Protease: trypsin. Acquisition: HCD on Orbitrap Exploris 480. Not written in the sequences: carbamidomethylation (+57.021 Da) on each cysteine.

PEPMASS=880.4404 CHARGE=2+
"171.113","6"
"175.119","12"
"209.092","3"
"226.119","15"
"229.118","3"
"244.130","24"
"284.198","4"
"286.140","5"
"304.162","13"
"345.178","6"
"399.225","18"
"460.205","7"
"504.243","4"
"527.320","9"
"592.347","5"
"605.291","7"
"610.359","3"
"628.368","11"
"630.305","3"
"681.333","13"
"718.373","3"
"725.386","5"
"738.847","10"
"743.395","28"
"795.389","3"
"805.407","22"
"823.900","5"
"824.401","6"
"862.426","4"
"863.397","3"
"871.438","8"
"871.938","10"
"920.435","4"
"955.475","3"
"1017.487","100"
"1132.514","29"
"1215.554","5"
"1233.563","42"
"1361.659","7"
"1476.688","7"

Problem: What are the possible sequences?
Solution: LGIDKTDPDSLTAEER
Probability: 0.99

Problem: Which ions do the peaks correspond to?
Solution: 1017.49 [y(9)] | 1233.56 [y(11)] | 1132.51 [y(10)] | 743.40 [b(7)] | 244.13 [internal-DK] | 805.41 [y(7)] | 399.23 [b(4)] | 681.33 [y(12)²⁺] | 304.16 [y(2)] | 175.12 [y(1)] | 628.37 [b(6)] | 738.85 [y(13)²⁺] | 871.94 [precursor-H2O²⁺ iso1] | 527.32 [b(5)] | 871.44 [precursor-H2O²⁺] | 1476.69 [y(13)] | 460.21 [internal-DKTD] | 1361.66 [y(12)] | 605.29 [y(5)] | 171.11 [b(2)] | 824.40 [y(15)²⁺ iso1] | 345.18 [internal-DKT] | 286.14 [internal-GID] | 823.90 [y(15)²⁺] | 725.39 [b(7)-H2O] | 1215.55 [y(11)-H2O] | 504.24 [y(4)] | 920.44 [y(8)] | 284.20 [b(3)] | 795.39 [y(14)²⁺] | 955.48 [b(9)] | 718.37 [y(6)] | 610.36 [b(6)-H2O] | 229.12 [internal-ID]

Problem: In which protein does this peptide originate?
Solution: C-1-tetrahydrofolate synthase, cytoplasmic (101743494, A0A8R1WIE0), residues 498 to 513 (other genes whose proteins hold it: 2).

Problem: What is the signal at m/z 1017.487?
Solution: At m/z 1017.487: y(9), corresponding to the last 9 residues (PDSLTAEER), charge 1+.